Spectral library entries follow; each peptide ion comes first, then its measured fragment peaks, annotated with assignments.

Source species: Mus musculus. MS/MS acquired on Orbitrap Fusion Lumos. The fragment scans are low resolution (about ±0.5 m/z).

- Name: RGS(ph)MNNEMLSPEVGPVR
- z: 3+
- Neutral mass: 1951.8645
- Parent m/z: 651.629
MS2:
125.1 → 25;
129.1 → 27 a(1)+;
130.1 → 21;
136.1 → 15;
147.1 → 23;
153.1 → 26;
169.1 → 16;
173.1 → 25;
175.2 → 21 y(1)+;
181.1 → 47;
199.1 → 35;
201.1 → 15;
213.1 → 12;
214.1 → 18 b(2)+;
226.1 → 17;
227.2 → 35;
244.2 → 55;
280.2 → 13;
282.2 → 13;
341.2 → 39;
342.2 → 17;
351.5 → 17;
355.2 → 21;
358.9 → 28;
361.2 → 25;
362.2 → 12;
377.6 → 64;
379.0 → 13;
386.3 → 14 b(7)-H3PO4++;
411.3 → 16;
412.3 → 13;
426.7 → 13;
428.3 → 41 y(4)+;
429.2 → 18;
435.2 → 31 b(7)++;
527.4 → 51 y(5)+;
528.3 → 27;
593.5 → 13;
614.6 → 13;
626.4 → 23;
642.3 → 13 b(6)-H3PO4+;
656.4 → 24 y(6)+;
657.3 → 13 y(6)+ isotope;
673.1 → 12;
695.4 → 22;
699.6 → 12;
702.4 → 17;
740.3 → 29 b(6)+;
753.4 → 100 y(7)+;
754.5 → 55 y(7)+ isotope;
771.3 → 33 b(7)-H3PO4+;
840.4 → 74 y(8)+ or b(15)++;
841.4 → 38;
842.3 → 12;
869.3 → 71 b(7)+;
870.2 → 28 b(7)+ isotope;
902.5 → 21;
953.6 → 40 y(9)+;
954.6 → 18 y(9)+ isotope;
1000.4 → 29 b(8)+;
1001.4 → 18 b(8)+ isotope;
1005.4 → 12;
1084.5 → 15 y(10)+;
1085.5 → 15
//
ID confidence: 99%